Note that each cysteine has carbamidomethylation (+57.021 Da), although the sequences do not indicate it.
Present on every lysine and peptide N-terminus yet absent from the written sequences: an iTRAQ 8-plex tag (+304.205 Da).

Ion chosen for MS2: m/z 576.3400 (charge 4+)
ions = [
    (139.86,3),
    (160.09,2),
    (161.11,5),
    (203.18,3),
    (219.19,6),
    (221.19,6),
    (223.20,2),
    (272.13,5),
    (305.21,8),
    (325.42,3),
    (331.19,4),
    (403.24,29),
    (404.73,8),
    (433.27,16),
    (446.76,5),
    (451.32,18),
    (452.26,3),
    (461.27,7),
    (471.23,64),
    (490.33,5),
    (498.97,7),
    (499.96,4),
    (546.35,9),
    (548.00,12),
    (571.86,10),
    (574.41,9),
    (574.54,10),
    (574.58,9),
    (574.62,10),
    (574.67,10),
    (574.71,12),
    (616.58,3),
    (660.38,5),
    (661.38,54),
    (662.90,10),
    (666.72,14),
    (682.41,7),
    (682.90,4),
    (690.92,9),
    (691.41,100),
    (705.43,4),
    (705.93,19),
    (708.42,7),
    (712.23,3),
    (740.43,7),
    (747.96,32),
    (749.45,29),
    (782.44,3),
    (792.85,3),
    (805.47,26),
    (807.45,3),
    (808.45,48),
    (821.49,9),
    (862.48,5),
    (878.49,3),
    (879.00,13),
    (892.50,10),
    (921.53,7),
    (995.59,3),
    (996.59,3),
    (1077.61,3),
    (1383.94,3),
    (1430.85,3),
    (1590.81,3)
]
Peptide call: GAIDFLGKSPEQK
Certainty: 99%
Modified residues: only the fixed ones | Molecular formula: C83[13C]21H172N25[15N]3O29 | Monoisotopic mass: 2301.3461 Da | Precursor mass error: -6.6 ppm | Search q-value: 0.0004 | Source protein: Uncharacterized protein (PTTT1_LOCUS10776, A0A8J9S4S7) | Protein's organism: Phaeodactylum tricornutum | Observed mass: 2301.331 Da
Assigned peaks: intact tag 305.21, y4(2+) 403.24, b2 433.27, y5(2+) 446.76, y1 451.32, y7(3+) 461.27, int GK 490.33, y8(3+) 498.97, b3 546.35, y9(3+) 548.00, b4 661.38, y6(2+) 662.90, y7-H2O(2+) 682.41, y7-NH3(2+) 682.90, y7(2+) 691.41, b8(2+) 705.93, y3 708.42, b9-H2O(2+) 740.43, y8(2+) 747.96, b9(2+) 749.45, y4 805.47, b5 808.45, y9(2+) 821.49, y10(2+) 879.00, y5 892.50, b6 921.53

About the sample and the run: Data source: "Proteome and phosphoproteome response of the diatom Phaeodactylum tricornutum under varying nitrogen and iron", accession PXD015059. The sample is from Phaeodactylum tricornutum. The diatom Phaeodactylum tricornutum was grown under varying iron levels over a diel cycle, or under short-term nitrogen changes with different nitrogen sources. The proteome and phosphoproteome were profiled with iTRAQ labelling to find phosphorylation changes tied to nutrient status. Conditions of this sample: material: cells. Enzyme: trypsin. The experiment used LTQ Orbitrap Velos as its mass spectrometer.